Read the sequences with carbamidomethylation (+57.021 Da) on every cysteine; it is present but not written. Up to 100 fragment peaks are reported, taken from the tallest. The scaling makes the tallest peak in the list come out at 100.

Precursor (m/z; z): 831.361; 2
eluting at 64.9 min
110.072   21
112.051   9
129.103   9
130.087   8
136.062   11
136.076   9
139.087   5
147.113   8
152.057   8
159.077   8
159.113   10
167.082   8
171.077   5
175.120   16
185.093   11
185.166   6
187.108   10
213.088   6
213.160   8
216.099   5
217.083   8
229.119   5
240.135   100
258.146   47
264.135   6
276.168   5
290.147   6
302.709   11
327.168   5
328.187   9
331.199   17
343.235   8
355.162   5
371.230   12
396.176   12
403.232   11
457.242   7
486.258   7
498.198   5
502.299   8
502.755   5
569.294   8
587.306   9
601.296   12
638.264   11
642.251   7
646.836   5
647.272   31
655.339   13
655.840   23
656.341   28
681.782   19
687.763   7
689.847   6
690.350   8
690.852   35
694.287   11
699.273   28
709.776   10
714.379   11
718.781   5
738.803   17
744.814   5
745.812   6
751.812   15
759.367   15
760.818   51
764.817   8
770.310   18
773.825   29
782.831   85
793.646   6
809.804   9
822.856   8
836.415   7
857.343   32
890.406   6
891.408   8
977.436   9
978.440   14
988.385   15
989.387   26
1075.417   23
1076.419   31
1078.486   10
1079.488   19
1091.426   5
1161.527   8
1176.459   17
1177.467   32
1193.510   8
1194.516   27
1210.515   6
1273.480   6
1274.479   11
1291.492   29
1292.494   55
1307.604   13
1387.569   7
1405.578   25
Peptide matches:
1. ASVLDTSMSAGSGS[Phospho]PSK (98%)
Modifications: phosphorylation on S14
Molecular formula: C63H109N18O30PS
Theoretical neutral mass: 1660.7015 Da
Matched intensity: 34%
Cleavages seen: 13 of 16
Source protein: LIM and calponin homology domains-containing protein 1 (LIMCH1, Q9UPQ0)
Protein positions: 510-526
Taxon: Homo sapiens
Precursor neutral mass: 1660.707 Da
Residues the ladder does not order: A1-S2, S12-G13, P15-S16
Fragment ions:
- 129.103: y1-H2O
- 130.087: y1-NH3
- 147.113: y1
- 159.077: b2
- 216.099: internal SAG
- 240.135: b3-H2O
- 258.146: b3
- 328.187: internal VLD
- 331.199: y3
- 343.235: a4
- 371.230: b4
- 457.242: y5-H3PO4
- 486.258: b5
- 498.198: y4
- 569.294: b6-H2O
- 587.306: b6
- 601.296: y7-H3PO4
- 642.251: y6
- 699.273: y7
- 759.367: y9-H3PO4
- 770.310: y8
- 857.343: y9
- 890.406: y10-H3PO4
- 977.436: y11-H3PO4
- 988.385: y10
- 1075.417: y11
- 1078.486: y12-H3PO4
- 1176.459: y12
- 1193.510: y13-H3PO4
- 1273.480: y13-H2O
- 1291.492: y13

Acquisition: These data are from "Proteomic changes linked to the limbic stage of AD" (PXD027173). The sample originates from Homo sapiens. Conditions of this sample: material: brain tissue, perirhinal cortex; clinical group: Alzheimer's disease (Braak stage III-IV); extract: Fe(III)-IMAC phosphopeptide enrichment. The proteins had been digested by trypsin. How were the spectra acquired? On Q Exactive HF, using HCD.